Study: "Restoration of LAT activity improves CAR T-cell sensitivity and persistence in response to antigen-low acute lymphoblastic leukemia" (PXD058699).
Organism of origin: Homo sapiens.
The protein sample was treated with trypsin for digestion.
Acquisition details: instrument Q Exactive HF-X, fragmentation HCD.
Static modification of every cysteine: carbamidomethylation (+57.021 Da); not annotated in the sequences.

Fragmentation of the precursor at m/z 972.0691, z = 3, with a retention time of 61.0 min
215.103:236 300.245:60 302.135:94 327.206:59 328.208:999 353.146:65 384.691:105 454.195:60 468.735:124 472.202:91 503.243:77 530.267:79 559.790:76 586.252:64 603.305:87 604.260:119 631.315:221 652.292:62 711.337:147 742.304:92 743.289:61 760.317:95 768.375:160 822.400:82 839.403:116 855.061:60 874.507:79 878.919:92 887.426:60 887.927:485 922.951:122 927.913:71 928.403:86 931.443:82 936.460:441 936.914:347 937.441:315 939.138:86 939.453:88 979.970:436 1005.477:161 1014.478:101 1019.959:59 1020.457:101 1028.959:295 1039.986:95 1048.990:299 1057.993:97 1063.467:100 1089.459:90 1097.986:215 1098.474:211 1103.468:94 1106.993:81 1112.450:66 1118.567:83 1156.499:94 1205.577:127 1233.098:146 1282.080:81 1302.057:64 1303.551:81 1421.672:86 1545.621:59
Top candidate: VDSSTNSS(ph)PSPQQSESLS(ph)PAHTSDFR(+6)
Confidence in the match: secure, 98%
Next best: none in contention
Mods: phosphorylation on S8, phosphorylation on S18 and a heavy SILAC label on R26 | Molecular formula: C106[13C]6H176N34O53P2 | Monoisotopic mass: 2913.1798 Da | Precursor error: +1.9 ppm | Explained intensity: 65% | Bonds covered: 14 of 25 | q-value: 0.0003 | Source protein: B-cell CLL/lymphoma 7 protein family member B (BCL7B, Q9BQE9)
Fragment ions: 328.208 y2, 530.267 y4, 631.315 y5, 768.375 y6, 384.691 y6++, 839.403 y7, 936.460 y8, 468.735 y8++, 1103.468 y9, 652.292 y11++, 936.914 y16++, 1028.959 y18++, 1112.450 y19++, 215.103 b2, 302.135 b3, 604.260 b6, 1005.477 y9-H3PO4, 503.243 y9-H3PO4++, 1118.567 y10-H3PO4, 559.790 y10-H3PO4++, 603.305 y11-H3PO4++, 1421.672 y13-H3PO4, 711.337 y13-H3PO4++, 887.927 y16-H3PO4++, 927.913 y16-H2O++, 928.403 y16-NH3++, 931.443 y17-H3PO4++, 979.970 y18-H3PO4++, 1019.959 y18-H2O++, 1063.467 y19-H3PO4++, 1106.993 y20-H3PO4++, 472.202 b5-H2O, 586.252 b6-H2O, 1020.457 y18-H2O++ iso1